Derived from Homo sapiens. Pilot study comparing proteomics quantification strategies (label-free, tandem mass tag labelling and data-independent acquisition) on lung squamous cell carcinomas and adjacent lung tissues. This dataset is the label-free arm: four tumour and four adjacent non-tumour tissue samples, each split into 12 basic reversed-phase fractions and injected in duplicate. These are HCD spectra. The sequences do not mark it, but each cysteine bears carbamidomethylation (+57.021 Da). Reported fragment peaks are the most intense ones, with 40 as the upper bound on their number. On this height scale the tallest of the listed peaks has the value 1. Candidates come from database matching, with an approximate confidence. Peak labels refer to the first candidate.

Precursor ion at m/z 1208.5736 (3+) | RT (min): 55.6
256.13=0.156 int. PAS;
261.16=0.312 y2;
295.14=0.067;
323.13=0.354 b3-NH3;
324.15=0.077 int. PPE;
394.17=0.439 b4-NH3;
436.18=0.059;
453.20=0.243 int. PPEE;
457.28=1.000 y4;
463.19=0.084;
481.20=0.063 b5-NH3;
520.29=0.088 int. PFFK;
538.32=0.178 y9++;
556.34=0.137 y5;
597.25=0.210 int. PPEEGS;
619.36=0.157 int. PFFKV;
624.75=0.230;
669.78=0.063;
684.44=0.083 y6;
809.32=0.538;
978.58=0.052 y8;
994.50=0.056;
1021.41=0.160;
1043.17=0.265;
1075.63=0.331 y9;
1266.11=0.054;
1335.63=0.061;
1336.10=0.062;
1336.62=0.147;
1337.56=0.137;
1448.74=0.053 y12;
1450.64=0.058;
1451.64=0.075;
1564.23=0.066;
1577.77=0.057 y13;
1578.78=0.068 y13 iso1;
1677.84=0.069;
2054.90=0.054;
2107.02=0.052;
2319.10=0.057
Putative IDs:
* QNPASPPEEGSPDPDSTGALVEEEDPFFKVPVNK 0.60
Neutral mass: 3622.699 Da